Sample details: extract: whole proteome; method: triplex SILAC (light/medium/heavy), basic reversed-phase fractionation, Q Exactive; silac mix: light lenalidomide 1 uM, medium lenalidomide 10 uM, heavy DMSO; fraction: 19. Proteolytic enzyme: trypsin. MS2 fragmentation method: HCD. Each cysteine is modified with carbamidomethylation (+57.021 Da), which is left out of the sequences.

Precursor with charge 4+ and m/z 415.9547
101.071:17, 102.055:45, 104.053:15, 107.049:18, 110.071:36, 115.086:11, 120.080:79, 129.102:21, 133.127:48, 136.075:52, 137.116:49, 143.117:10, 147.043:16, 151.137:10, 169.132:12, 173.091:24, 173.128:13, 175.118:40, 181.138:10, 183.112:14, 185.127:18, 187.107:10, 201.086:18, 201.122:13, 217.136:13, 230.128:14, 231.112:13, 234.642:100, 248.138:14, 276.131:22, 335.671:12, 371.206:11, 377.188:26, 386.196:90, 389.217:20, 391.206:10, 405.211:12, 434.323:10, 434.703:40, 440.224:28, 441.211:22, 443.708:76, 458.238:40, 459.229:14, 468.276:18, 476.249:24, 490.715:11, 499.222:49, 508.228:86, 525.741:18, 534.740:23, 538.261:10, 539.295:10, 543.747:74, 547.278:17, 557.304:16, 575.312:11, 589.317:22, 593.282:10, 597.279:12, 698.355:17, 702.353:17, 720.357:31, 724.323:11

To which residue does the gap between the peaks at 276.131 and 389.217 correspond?
Gap 113.086: leucine or isoleucine (L/I), residue mass 113.084.

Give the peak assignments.
y1 175.118, y3 468.276, y3 2+ 234.642, y5 2+ 335.671, y6 2+ 386.196, y7 2+ 443.708, y8 2+ 508.228, y9 2+ 543.747, y10 2+ 593.282, b2 276.131, b3 389.217, b4 476.249, b5 575.312, y6-H2O 2+ 377.188, y7-H2O 2+ 434.703, y8-H2O 2+ 499.222, y9-H2O 2+ 534.740, b3-H2O 371.206, b4-H2O 458.238, b5-H2O 557.304, a1 101.071, a2 248.138, AE-CO internal 173.091, LS-CO internal 173.128, LS-H2O internal 183.112, SV internal 187.107, AE internal 201.086, LS internal 201.122, imm E 102.055, imm H 110.071, imm F 120.080

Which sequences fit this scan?
QFLSVAEDTSDHRR [very high, 99%]

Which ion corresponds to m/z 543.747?
m/z 543.747 is y9 2+: the last 9 residues (AEDTSDHRR), charge 2+.

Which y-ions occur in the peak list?
y1, y3, y5, y6, y7, y8, y9 and y10.